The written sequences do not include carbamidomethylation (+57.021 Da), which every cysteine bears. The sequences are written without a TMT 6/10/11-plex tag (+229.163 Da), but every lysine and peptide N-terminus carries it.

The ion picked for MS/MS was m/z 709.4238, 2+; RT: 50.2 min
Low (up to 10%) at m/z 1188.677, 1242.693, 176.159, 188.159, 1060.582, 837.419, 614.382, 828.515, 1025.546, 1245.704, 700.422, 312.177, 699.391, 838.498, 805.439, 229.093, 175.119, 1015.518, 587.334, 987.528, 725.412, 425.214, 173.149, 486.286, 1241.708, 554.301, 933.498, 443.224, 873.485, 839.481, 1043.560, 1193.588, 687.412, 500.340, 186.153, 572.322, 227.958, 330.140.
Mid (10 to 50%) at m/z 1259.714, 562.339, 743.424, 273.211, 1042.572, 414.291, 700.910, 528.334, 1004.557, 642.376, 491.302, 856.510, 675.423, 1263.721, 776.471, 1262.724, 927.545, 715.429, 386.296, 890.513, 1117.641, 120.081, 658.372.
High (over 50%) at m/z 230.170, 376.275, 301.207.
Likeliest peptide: AINNTIADK
Estimated probability: 0.99
PTMs: only the fixed ones; Calculated mass: 1416.8342 Da; Error: -0.8 ppm; Explained intensity: 76%; Cleavages seen: 8 of 8; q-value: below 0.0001; Protein match: Chaperonin containing TCP1 subunit 6 (CCT6, Q9VXQ5); Residues: 399-407
Peak assignments: 376.275: y1 | 491.302: y2 | 562.339: y3 | 675.423: y4 | 776.471: y5 | 890.513: y6 | 1004.557: y7 | 1117.641: y8 | 301.207: b1 | 414.291: b2 | 528.334: b3 | 642.376: b4 | 743.424: b5 | 856.510: b6 | 927.545: b7 | 1042.572: b8 | 873.485: y6-NH3 | 987.528: y7-NH3 | 725.412: b5-H2O | 838.498: b6-H2O | 839.481: b6-NH3 | 1025.546: b8-NH3 | 273.211: a1 | 386.296: a2 | 500.340: a3 | 614.382: a4 | 715.429: a5 | 828.515: a6 | 700.422: prec-H2O 2+ | 700.910: prec-NH3 2+ | 229.093: internal NN | 330.140: internal NNT | 443.224: internal INNT | 230.170: cleaved tag

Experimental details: The sample comes from Drosophila melanogaster. Conditions of this sample: material: embryos; time: 18-24 h after egg laying; extract: anti-HA immunoprecipitation; mixed conditions: BRWD3-HA IP and Oregon-R control IP, 3 replicates each. Proteins were proteolysed with trypsin. Instrument = Orbitrap Fusion; fragmentation = HCD.